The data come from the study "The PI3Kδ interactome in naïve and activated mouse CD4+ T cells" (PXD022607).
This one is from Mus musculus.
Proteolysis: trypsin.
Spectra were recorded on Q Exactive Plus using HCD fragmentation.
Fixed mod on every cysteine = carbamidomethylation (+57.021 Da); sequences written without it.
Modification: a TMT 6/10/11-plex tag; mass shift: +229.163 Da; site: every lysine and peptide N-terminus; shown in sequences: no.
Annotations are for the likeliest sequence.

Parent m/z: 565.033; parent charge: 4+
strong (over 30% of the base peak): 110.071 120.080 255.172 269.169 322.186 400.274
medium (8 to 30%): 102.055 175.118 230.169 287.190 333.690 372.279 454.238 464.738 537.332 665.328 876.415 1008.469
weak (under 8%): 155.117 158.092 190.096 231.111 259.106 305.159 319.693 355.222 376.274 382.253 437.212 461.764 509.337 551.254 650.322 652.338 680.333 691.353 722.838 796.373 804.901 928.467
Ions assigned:
175.118  y(1) +R
322.186  y(2) +F
437.212  y(3) +D
551.254  y(4) +N
650.322  y(5) +V
876.415  y(7) +PE
665.328  y(11)^2
722.838  y(12)^2 +D
796.373  y(13)^2 +F
287.190  b(1) +G
400.274  b(2) +L
537.332  b(3) +H
269.169  b(3)^2
333.690  b(4)^2 +E
928.467  b(6) +FD
464.738  b(6)^2
691.353  b(10)^2
158.092  y(1)-17
305.159  y(2)-17
372.279  a(2)
509.337  a(3)
454.238  internal-DS[-18.0106]LR
102.055  E immonium
110.071  H immonium
120.080  F immonium
230.169  intact tag
Possible peptides:
* GLHEFDS[-18.0106]LRDPEVNDFR (medium, 65%)
* GLHEFDSLRD[-18.0106]PEVNDFR (very low, 20%)
* something unlisted (very low, 15%)
Same sequence; the site is what is uncertain.